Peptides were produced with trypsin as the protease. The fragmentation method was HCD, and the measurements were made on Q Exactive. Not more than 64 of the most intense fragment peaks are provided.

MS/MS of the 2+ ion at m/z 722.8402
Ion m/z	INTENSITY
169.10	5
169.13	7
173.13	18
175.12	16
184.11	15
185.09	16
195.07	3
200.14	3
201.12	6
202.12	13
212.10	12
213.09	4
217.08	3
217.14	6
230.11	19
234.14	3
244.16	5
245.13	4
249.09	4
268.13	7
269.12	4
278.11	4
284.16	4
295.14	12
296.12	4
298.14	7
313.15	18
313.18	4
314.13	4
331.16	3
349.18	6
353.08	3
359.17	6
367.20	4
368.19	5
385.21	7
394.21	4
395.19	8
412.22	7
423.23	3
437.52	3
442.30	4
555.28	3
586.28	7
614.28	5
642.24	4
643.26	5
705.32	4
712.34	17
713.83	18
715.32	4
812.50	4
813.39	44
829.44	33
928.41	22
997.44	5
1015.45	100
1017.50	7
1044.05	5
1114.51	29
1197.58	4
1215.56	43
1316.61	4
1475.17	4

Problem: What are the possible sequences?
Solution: QTTVSDTGTFTMR [near certain, 99%]

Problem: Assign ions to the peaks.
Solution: int(TV-CO) 173.13; y1 175.12; int(TV) 201.12; a2 202.12; b2-H2O 212.10; b2-NH3 213.09; int(DT) 217.08; b2 230.11; b3-H2O 313.15; b3-NH3 314.13; b3 331.16; b4-H2O 412.22; b6-H2O 614.28; y6 712.34; p-H2O 2+ 713.83; b7-H2O 715.32; y7 813.39; y8 928.41; y9-H2O 997.44; y9 1015.45; y10 1114.51; y11 1215.56; y12 1316.61

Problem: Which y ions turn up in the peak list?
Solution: y1, y6, y7, y8, y9, y10, y11 and y12.

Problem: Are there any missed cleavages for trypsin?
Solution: No, none.

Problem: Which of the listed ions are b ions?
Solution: b2 and b3.

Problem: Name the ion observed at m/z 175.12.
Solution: Peak at m/z 175.12, assigned y1: the last residue (R), charge 1+.